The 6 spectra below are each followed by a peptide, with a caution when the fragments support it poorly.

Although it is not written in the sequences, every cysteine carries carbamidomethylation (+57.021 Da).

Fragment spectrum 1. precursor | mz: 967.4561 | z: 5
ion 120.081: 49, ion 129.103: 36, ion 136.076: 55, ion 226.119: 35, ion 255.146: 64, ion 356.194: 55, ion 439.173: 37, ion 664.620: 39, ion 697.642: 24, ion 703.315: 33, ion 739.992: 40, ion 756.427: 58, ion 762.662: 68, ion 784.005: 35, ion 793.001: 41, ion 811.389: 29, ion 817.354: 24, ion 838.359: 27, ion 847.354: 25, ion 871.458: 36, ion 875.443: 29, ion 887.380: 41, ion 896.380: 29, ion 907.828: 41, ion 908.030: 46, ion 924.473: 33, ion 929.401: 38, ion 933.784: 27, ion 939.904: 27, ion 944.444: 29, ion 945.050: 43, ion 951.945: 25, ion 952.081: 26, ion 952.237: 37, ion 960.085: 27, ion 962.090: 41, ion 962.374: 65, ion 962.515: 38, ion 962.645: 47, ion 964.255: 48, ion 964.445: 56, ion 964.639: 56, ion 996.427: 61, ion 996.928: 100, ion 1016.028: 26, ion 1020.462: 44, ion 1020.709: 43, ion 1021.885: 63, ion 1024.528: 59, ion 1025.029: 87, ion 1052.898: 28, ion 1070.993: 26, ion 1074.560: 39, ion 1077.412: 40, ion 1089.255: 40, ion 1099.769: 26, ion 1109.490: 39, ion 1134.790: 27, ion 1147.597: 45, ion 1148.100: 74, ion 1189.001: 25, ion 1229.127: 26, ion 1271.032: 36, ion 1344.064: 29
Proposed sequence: DWHTNEDTWQRHAAENPQCYFVLSVKGKEFCQN[+0.9840]SITVTHV (confidence 85%); else another sequence or form (confidence 15%)
PTMs: deamidation on N33; Precursor mass error: +6.3 ppm
Fragment assignments:
ion 120.081: 49 (F immonium), ion 129.103: 36 (none), ion 136.076: 55 (Y immonium), ion 226.119: 35 (none), ion 255.146: 64 (y2), ion 356.194: 55 (y3), ion 439.173: 37 (b3), ion 664.620: 39 (b16³⁺), ion 697.642: 24 (none), ion 703.315: 33 (none), ion 739.992: 40 (none), ion 756.427: 58 (y7), ion 762.662: 68 (none), ion 784.005: 35 (none), ion 793.001: 41 (b19³⁺), ion 811.389: 29 (none), ion 817.354: 24 (none), ion 838.359: 27 (none), ion 847.354: 25 (b20³⁺), ion 871.458: 36 (y8), ion 875.443: 29 (none), ion 887.380: 41 (none), ion 896.380: 29 (b21³⁺), ion 907.828: 41 (none), ion 908.030: 46 (none), ion 924.473: 33 (y16²⁺), ion 929.401: 38 (b22³⁺), ion 933.784: 27 (none), ion 939.904: 27 (none), ion 944.444: 29 (y39⁵⁺), ion 945.050: 43 (none), ion 951.945: 25 (none), ion 952.081: 26 (none), ion 952.237: 37 (none), ion 960.085: 27 (none), ion 962.090: 41 (none), ion 962.374: 65 (none), ion 962.515: 38 (none), ion 962.645: 47 (none), ion 964.255: 48 (none), ion 964.445: 56 (none), ion 964.639: 56 (none), ion 996.427: 61 (b16²⁺), ion 996.928: 100 (b16²⁺ M+1), ion 1016.028: 26 (none), ion 1020.462: 44 (none), ion 1020.709: 43 (none), ion 1021.885: 63 (none), ion 1024.528: 59 (y18²⁺), ion 1025.029: 87 (y18²⁺ M+1), ion 1052.898: 28 (none), ion 1070.993: 26 (none), ion 1074.560: 39 (none), ion 1077.412: 40 (none), ion 1089.255: 40 (none), ion 1099.769: 26 (none), ion 1109.490: 39 (none), ion 1134.790: 27 (none), ion 1147.597: 45 (y20²⁺), ion 1148.100: 74 (y20²⁺ M+1), ion 1189.001: 25 (b19²⁺), ion 1229.127: 26 (y21²⁺), ion 1271.032: 36 (none), ion 1344.064: 29 (b21²⁺)

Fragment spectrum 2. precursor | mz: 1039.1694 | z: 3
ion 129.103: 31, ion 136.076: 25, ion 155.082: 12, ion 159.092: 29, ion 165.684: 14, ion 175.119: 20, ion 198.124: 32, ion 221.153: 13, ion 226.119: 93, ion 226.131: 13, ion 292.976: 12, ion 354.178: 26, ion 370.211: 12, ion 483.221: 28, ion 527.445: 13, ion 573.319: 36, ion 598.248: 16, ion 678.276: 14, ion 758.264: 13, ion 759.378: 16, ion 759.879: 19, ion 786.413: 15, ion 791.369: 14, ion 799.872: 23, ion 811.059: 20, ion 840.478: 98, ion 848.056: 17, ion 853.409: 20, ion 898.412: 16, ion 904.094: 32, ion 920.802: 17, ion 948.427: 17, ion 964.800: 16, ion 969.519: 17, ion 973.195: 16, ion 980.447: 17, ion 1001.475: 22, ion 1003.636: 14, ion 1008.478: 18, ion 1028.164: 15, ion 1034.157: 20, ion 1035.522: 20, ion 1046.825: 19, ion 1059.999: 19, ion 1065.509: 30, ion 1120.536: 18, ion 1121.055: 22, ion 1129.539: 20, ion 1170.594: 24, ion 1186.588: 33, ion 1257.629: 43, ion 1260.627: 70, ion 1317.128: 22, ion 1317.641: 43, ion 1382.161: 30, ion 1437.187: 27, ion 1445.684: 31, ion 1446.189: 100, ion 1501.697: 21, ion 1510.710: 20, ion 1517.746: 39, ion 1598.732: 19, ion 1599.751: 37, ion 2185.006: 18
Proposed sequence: PQQEDFLQGRMPGNPYSSNEPGIGPLMR (confidence 90%)
PTMs: none; Precursor mass error: +6.8 ppm; Cleavage: one end was not made by the enzyme
Fragment assignments:
ion 129.103: 31 (none), ion 136.076: 25 (Y immonium), ion 155.082: 12 (internal PG), ion 159.092: 29 (none), ion 165.684: 14 (none), ion 175.119: 20 (y1), ion 198.124: 32 (a2), ion 221.153: 13 (none), ion 226.119: 93 (b2), ion 226.131: 13 (none), ion 292.976: 12 (none), ion 354.178: 26 (b3), ion 370.211: 12 (none), ion 483.221: 28 (b4), ion 527.445: 13 (none), ion 573.319: 36 (y5), ion 598.248: 16 (b5), ion 678.276: 14 (internal PYSSNE), ion 758.264: 13 (none), ion 759.378: 16 (y14²⁺), ion 759.879: 19 (y14²⁺ M+1), ion 786.413: 15 (none), ion 791.369: 14 (none), ion 799.872: 23 (b14²⁺), ion 811.059: 20 (none), ion 840.478: 98 (y8), ion 848.056: 17 (none), ion 853.409: 20 (none), ion 898.412: 16 (none), ion 904.094: 32 (none), ion 920.802: 17 (none), ion 948.427: 17 (none), ion 964.800: 16 (none), ion 969.519: 17 (y9), ion 973.195: 16 (none), ion 980.447: 17 (none), ion 1001.475: 22 (none), ion 1003.636: 14 (none), ion 1008.478: 18 (none), ion 1028.164: 15 (none), ion 1034.157: 20 (none), ion 1035.522: 20 (none), ion 1046.825: 19 (none), ion 1059.999: 19 (none), ion 1065.509: 30 (y20²⁺), ion 1120.536: 18 (y21-H2O²⁺), ion 1121.055: 22 (none), ion 1129.539: 20 (y21²⁺), ion 1170.594: 24 (y11), ion 1186.588: 33 (none), ion 1257.629: 43 (y12), ion 1260.627: 70 (none), ion 1317.128: 22 (y24²⁺), ion 1317.641: 43 (y24²⁺ M+1), ion 1382.161: 30 (none), ion 1437.187: 27 (none), ion 1445.684: 31 (y26²⁺), ion 1446.189: 100 (y26²⁺ M+1), ion 1501.697: 21 (none), ion 1510.710: 20 (none), ion 1517.746: 39 (y14), ion 1598.732: 19 (b14), ion 1599.751: 37 (none), ion 2185.006: 18 (none)

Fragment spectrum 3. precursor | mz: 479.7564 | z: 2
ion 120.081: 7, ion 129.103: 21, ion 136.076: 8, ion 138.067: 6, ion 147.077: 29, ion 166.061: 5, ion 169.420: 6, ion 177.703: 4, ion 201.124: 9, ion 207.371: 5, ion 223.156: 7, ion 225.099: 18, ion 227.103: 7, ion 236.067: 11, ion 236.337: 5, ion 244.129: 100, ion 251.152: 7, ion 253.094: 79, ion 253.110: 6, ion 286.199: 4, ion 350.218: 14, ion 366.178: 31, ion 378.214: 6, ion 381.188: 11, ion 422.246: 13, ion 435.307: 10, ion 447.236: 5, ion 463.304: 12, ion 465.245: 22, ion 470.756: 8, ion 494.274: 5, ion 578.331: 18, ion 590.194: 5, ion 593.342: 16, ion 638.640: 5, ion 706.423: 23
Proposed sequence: DHLVLHPQ (confidence 99%)
PTMs: none; Precursor mass error: -5.2 ppm; Cleavage: one end was not made by the enzyme
Fragment assignments:
ion 120.081: 7 (none), ion 129.103: 21 (none), ion 136.076: 8 (none), ion 138.067: 6 (none), ion 147.077: 29 (y1), ion 166.061: 5 (none), ion 169.420: 6 (none), ion 177.703: 4 (none), ion 201.124: 9 (none), ion 207.371: 5 (none), ion 223.156: 7 (internal HL-CO), ion 225.099: 18 (a2), ion 227.103: 7 (y2-NH3), ion 236.067: 11 (none), ion 236.337: 5 (none), ion 244.129: 100 (y2), ion 251.152: 7 (internal HL), ion 253.094: 79 (b2), ion 253.110: 6 (none), ion 286.199: 4 (none), ion 350.218: 14 (internal HLV), ion 366.178: 31 (b3), ion 378.214: 6 (none), ion 381.188: 11 (y3), ion 422.246: 13 (y7²⁺), ion 435.307: 10 (none), ion 447.236: 5 (b4-H2O), ion 463.304: 12 (internal HLVL), ion 465.245: 22 (b4), ion 470.756: 8 (prec-H2O²⁺), ion 494.274: 5 (y4), ion 578.331: 18 (b5), ion 590.194: 5 (none), ion 593.342: 16 (y5), ion 638.640: 5 (none), ion 706.423: 23 (y6)

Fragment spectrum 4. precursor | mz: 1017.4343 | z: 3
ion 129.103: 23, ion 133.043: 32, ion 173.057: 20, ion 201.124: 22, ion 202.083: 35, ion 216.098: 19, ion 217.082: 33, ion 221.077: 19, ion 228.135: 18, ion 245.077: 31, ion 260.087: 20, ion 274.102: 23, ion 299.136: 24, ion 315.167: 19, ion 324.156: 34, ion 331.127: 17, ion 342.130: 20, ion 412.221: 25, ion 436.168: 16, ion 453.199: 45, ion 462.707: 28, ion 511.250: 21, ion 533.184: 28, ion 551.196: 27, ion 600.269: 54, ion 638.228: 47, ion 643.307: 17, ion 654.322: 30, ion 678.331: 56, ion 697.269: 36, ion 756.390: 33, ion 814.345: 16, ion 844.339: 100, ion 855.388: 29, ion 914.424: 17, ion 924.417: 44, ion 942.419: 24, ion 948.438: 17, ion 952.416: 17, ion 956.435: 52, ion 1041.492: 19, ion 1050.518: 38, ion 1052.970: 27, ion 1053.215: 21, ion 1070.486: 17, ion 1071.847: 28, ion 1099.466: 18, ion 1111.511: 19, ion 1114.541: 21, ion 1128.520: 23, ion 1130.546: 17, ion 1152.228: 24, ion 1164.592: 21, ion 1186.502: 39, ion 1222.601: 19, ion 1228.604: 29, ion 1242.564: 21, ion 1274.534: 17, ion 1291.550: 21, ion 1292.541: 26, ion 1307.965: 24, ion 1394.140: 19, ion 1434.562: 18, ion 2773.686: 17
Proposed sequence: DEPPEEFPSASVSNICPSNLNQSN[+0.9840]GTGDS (confidence 90%)
PTMs: deamidation on N24; Precursor mass error: +2.6 ppm
Fragment assignments:
ion 129.103: 23 (none), ion 133.043: 32 (C(cam) immonium), ion 173.057: 20 (none), ion 201.124: 22 (none), ion 202.083: 35 (none), ion 216.098: 19 (internal GTG), ion 217.082: 33 (a2), ion 221.077: 19 (y2), ion 228.135: 18 (none), ion 245.077: 31 (b2), ion 260.087: 20 (y3-H2O), ion 274.102: 23 (internal N[+0.9840]GT), ion 299.136: 24 (internal PSN), ion 315.167: 19 (internal SNI), ion 324.156: 34 (internal EPP), ion 331.127: 17 (internal QSN[+0.9840]), ion 342.130: 20 (b3), ion 412.221: 25 (internal PSNL), ion 436.168: 16 (y5), ion 453.199: 45 (internal EPPE), ion 462.707: 28 (none), ion 511.250: 21 (none), ion 533.184: 28 (y6-H2O), ion 551.196: 27 (y6), ion 600.269: 54 (internal PPEEF), ion 638.228: 47 (y7), ion 643.307: 17 (none), ion 654.322: 30 (internal PSNLNQ), ion 678.331: 56 (none), ion 697.269: 36 (b6), ion 756.390: 33 (none), ion 814.345: 16 (none), ion 844.339: 100 (b7), ion 855.388: 29 (none), ion 914.424: 17 (none), ion 924.417: 44 (none), ion 942.419: 24 (none), ion 948.438: 17 (none), ion 952.416: 17 (none), ion 956.435: 52 (none), ion 1041.492: 19 (none), ion 1050.518: 38 (none), ion 1052.970: 27 (none), ion 1053.215: 21 (none), ion 1070.486: 17 (none), ion 1071.847: 28 (none), ion 1099.466: 18 (b10), ion 1111.511: 19 (none), ion 1114.541: 21 (none), ion 1128.520: 23 (none), ion 1130.546: 17 (none), ion 1152.228: 24 (none), ion 1164.592: 21 (none), ion 1186.502: 39 (b11), ion 1222.601: 19 (none), ion 1228.604: 29 (none), ion 1242.564: 21 (none), ion 1274.534: 17 (none), ion 1291.550: 21 (y13), ion 1292.541: 26 (none), ion 1307.965: 24 (none), ion 1394.140: 19 (none), ion 1434.562: 18 (none), ion 2773.686: 17 (none)

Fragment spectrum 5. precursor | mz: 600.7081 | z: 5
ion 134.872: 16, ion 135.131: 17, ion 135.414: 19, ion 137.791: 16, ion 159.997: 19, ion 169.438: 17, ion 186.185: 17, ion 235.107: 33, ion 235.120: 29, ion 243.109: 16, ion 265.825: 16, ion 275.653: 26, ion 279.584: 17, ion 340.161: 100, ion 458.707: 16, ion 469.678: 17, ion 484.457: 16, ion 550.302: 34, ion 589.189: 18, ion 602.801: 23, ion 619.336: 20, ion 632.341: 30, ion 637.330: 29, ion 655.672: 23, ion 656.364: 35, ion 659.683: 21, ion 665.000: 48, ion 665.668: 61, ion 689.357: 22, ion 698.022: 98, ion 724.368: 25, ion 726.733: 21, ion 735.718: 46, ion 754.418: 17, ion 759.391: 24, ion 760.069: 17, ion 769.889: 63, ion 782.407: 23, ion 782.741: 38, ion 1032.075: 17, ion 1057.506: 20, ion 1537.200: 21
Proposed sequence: DKRPRRS[+79.9663]LDSPRLDGYVLASSPIPHS (confidence 60%); else DKRPRRSLDS[+79.9663]PRLDGYVLASSPIPHS (confidence 20%); else another sequence or form (confidence 20%)
Fragment assignments (best match):
ion 134.872: 16 (none), ion 135.131: 17 (none), ion 135.414: 19 (none), ion 137.791: 16 (none), ion 159.997: 19 (none), ion 169.438: 17 (none), ion 186.185: 17 (none), ion 235.107: 33 (none), ion 235.120: 29 (none), ion 243.109: 16 (y2), ion 265.825: 16 (none), ion 275.653: 26 (y5²⁺), ion 279.584: 17 (none), ion 340.161: 100 (y3), ion 458.707: 16 (none), ion 469.678: 17 (none), ion 484.457: 16 (none), ion 550.302: 34 (y5), ion 589.189: 18 (none), ion 602.801: 23 (b9²⁺), ion 619.336: 20 (none), ion 632.341: 30 (none), ion 637.330: 29 (y6), ion 655.672: 23 (none), ion 656.364: 35 (none), ion 659.683: 21 (none), ion 665.000: 48 (b16³⁺), ion 665.668: 61 (none), ion 689.357: 22 (none), ion 698.022: 98 (b17³⁺), ion 724.368: 25 (y7), ion 726.733: 21 (none), ion 735.718: 46 (b18³⁺), ion 754.418: 17 (none), ion 759.391: 24 (b19³⁺), ion 760.069: 17 (none), ion 769.889: 63 (none), ion 782.407: 23 (none), ion 782.741: 38 (none), ion 1032.075: 17 (none), ion 1057.506: 20 (none), ion 1537.200: 21 (none)

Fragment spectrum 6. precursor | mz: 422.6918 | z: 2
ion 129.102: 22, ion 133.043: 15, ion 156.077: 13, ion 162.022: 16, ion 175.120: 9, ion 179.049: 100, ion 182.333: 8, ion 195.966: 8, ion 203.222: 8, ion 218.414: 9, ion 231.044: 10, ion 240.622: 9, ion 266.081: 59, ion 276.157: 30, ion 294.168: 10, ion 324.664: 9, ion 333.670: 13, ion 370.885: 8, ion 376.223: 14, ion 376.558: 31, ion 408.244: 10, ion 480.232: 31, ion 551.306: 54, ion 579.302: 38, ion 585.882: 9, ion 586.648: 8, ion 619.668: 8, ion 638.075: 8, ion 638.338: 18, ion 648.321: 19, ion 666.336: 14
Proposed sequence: RHEGVSC (confidence 98%)
PTMs: only the fixed ones; Precursor mass error: +3.9 ppm; Protein: RING-type E3 ubiquitin transferase (LOC113499596, A0A7E5W6Q4); Protein's organism: Trichoplusia ni; Cleavage: one end was not made by the enzyme
Fragment assignments:
ion 129.102: 22 (none), ion 133.043: 15 (C(cam) immonium), ion 156.077: 13 (none), ion 162.022: 16 (none), ion 175.120: 9 (none), ion 179.049: 100 (y1), ion 182.333: 8 (none), ion 195.966: 8 (none), ion 203.222: 8 (none), ion 218.414: 9 (none), ion 231.044: 10 (none), ion 240.622: 9 (b4²⁺), ion 266.081: 59 (y2), ion 276.157: 30 (b2-H2O), ion 294.168: 10 (b2), ion 324.664: 9 (b6-H2O²⁺), ion 333.670: 13 (b6²⁺), ion 370.885: 8 (none), ion 376.223: 14 (none), ion 376.558: 31 (none), ion 408.244: 10 (none), ion 480.232: 31 (b4), ion 551.306: 54 (a5), ion 579.302: 38 (b5), ion 585.882: 9 (none), ion 586.648: 8 (none), ion 619.668: 8 (none), ion 638.075: 8 (none), ion 638.338: 18 (a6), ion 648.321: 19 (b6-H2O), ion 666.336: 14 (b6)

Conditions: Proteins were cut into peptides with Asp-N. MS2 spectra: HCD, acquired on Orbitrap Exploris 480.